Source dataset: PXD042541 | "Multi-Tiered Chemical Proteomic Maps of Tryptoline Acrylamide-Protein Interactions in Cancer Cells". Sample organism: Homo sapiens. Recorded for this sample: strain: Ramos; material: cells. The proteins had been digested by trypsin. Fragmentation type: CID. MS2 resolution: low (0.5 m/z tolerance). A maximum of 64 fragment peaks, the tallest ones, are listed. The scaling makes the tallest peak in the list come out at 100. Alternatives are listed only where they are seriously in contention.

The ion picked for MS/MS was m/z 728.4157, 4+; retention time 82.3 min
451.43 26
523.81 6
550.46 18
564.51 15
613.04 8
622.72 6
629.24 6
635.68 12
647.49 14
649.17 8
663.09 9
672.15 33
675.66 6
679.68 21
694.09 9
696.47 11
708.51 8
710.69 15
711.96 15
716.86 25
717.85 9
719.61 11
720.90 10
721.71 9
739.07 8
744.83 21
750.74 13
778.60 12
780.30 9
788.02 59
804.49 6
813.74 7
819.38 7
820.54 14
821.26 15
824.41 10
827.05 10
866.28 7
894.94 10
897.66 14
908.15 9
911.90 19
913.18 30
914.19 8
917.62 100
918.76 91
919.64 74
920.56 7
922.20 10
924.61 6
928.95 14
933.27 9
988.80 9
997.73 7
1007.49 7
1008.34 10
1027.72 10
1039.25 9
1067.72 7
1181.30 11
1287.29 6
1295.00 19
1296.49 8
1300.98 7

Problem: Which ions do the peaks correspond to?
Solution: {"451.43": "y1 +K(+304.21)", "550.46": "y2 +V", "679.68": "y3 +E", "897.66": "y5 +FA", "933.27": "y10 2+", "997.73": "y11 2+ +E", "804.49": "b4", "917.62": "b5 +L", "672.15": "b11 3+", "1181.30": "b14 2+ +FAE", "788.02": "b14 3+", "988.80": "y11-H2O 2+", "675.66": "a3"}

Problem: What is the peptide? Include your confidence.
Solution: (+304.21)-LRETLEEYNK(+304.21)EFAEVK(+304.21) - firm, 98%